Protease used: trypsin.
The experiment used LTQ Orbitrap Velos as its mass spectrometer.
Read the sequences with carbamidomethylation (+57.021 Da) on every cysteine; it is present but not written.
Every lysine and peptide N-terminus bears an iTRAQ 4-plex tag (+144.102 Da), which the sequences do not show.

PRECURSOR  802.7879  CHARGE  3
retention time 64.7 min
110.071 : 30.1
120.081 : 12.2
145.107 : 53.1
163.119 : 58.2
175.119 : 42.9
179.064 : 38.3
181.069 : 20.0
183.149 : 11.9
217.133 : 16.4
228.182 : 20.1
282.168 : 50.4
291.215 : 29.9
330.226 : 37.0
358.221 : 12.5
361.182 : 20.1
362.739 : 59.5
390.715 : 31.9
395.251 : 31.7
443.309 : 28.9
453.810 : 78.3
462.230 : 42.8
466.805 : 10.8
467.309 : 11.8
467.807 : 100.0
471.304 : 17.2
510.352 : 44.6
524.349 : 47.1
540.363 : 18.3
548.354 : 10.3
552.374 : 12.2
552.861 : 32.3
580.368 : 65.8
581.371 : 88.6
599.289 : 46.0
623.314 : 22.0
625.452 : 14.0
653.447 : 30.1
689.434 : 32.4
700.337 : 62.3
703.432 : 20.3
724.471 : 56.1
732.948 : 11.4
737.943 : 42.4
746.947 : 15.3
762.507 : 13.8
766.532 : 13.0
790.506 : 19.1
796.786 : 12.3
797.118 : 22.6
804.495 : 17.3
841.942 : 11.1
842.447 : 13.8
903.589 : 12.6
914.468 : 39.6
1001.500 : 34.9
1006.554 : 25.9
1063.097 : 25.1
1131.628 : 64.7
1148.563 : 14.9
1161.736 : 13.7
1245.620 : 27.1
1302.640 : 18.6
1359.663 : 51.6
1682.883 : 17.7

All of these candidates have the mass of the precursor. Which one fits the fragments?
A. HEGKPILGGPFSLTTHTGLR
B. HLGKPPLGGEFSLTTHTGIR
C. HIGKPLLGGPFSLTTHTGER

C (HIGKPLLGGPFSLTTHTGER). How many b and y ions does each candidate match? 3 for A, 9 for B and 27 for C.

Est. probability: 0.99
Matched peaks: 110.071 = immonium H | 120.081 = immonium F | 145.107 = cleaved tag | 175.119 = y1 | 282.168 = b1 | 330.226 = internal GK | 361.182 = y3 | 362.739 = b4(2+) | 395.251 = b2 | 443.309 = internal IGK | 462.230 = y4 | 467.807 = b6(2+) | 524.349 = b7(2+) | 540.363 = internal IGKP | 552.861 = b8(2+) | 581.371 = b9(2+) | 599.289 = y5 | 623.314 = y11(2+) | 700.337 = y6 | 703.432 = b11(2+) | 724.471 = b4 | 737.943 = b12-18(2+) | 746.947 = b12(2+) | 796.786 = precursor-18(3+) | 797.118 = precursor-17(3+) | 804.495 = b5-17 | 841.942 = y16(2+) | 842.447 = y16(2+) isotope | 914.468 = y8 | 1001.500 = y9 | 1006.554 = y18(2+) | 1063.097 = y19(2+) | 1148.563 = y10 | 1161.736 = b9 | 1245.620 = y11 | 1302.640 = y12 | 1359.663 = y13 | 1682.883 = y16